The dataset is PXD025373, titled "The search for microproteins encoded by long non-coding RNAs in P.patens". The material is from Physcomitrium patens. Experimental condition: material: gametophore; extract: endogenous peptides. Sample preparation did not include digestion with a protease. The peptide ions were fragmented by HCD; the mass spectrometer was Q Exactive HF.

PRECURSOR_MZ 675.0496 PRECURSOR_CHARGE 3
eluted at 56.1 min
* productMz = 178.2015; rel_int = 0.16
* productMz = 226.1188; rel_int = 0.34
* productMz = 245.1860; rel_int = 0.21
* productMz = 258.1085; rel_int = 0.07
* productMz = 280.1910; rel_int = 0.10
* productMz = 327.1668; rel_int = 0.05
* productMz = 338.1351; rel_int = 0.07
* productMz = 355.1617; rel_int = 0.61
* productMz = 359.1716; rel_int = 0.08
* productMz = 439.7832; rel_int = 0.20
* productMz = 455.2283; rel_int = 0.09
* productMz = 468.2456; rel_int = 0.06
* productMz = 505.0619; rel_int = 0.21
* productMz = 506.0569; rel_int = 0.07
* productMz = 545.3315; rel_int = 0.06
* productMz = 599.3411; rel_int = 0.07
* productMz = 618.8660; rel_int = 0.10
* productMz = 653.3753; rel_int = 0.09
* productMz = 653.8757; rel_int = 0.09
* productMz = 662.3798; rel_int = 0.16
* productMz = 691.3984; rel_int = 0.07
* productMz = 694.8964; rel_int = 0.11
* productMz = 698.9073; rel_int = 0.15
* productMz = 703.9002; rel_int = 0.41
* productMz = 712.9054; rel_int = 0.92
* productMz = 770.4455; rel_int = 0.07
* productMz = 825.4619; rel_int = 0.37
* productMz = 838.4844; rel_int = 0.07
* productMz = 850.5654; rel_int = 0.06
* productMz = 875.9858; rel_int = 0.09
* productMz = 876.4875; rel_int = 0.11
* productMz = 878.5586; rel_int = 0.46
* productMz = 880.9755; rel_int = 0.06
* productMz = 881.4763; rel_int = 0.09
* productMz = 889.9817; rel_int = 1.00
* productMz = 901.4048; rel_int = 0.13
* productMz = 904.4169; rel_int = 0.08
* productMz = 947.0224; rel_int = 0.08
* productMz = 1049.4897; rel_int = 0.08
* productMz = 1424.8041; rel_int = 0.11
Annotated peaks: y2 +IL at 245.1860, y5 +PQE at 599.3411, b8 at 878.5586, b8 2+ at 439.7832, b11 2+ +PGG at 545.3315, b12 2+ +F at 618.8660, b13 2+ +S at 662.3798, b14 +T at 1424.8041, b14 2+ at 712.9054, b16 2+ +PQ at 825.4619, b17 2+ +E at 889.9817, y18-NH3 2+ at 947.0224, b13-H2O 2+ at 653.3753, b14-H2O 2+ at 703.9002, b17-H2O 2+ at 880.9755, b17-NH3 2+ at 881.4763, a8 at 850.5654, int. PQ at 226.1188, int. QE at 258.1085, int. TPQ at 327.1668, int. PQE at 355.1617, int. PGGF at 359.1716, int. PQEI at 468.2456, b13-H2O 2+ 13C at 653.8757
Best candidate: LPRKLNGVPGGFSTPQEIL
Match confidence: probable
PTMs: none | Monoisotopic mass: 2022.1262 Da | Precursor mass error: +0.4 ppm | Bond coverage: 7 of 18 | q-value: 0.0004 | Source protein: Uncharacterized protein (PHYPA_011279, A0A2K1K6H3) | Location: 131-149 | Organism: Physcomitrium patens | Order not fixed by the main ion series: L1-V8, P9-G11, P15-Q16